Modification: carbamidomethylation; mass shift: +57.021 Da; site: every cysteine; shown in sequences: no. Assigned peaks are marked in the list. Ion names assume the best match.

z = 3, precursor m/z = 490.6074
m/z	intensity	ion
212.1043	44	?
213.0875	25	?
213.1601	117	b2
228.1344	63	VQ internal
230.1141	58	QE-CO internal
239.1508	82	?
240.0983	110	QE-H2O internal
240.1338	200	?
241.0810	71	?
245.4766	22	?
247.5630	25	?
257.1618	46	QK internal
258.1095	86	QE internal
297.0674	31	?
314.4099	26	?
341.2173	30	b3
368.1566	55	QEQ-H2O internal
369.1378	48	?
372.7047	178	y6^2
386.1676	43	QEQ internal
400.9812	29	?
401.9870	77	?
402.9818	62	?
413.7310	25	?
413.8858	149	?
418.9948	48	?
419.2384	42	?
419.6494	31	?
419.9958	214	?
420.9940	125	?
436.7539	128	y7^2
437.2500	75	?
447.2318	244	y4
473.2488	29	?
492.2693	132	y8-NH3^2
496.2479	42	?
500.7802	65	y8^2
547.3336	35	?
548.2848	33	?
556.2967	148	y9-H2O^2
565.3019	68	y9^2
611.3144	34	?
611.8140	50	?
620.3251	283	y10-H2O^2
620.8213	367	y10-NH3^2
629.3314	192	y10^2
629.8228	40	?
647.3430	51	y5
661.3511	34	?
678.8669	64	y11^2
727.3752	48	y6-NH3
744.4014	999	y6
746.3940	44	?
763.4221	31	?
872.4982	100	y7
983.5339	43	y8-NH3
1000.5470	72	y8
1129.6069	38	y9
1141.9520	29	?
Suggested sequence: LVQEQKPK[Lactyl]GSQR (confidence 75%) / another sequence or form (confidence 25%)
Neutral mass: 1468.800 Da

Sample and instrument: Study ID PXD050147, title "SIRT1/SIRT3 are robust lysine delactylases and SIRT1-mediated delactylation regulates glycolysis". In terms of species, the sample is from Homo sapiens. Sample details: strain: HepG2; material: cells; health: hepatoblastoma; genotype: SIRT1 knockout; extract: lysine lactylation peptide enrichment (pan anti-Kla). The peptides result from digestion with trypsin. Fragmentation by HCD; spectra measured on Q Exactive HF.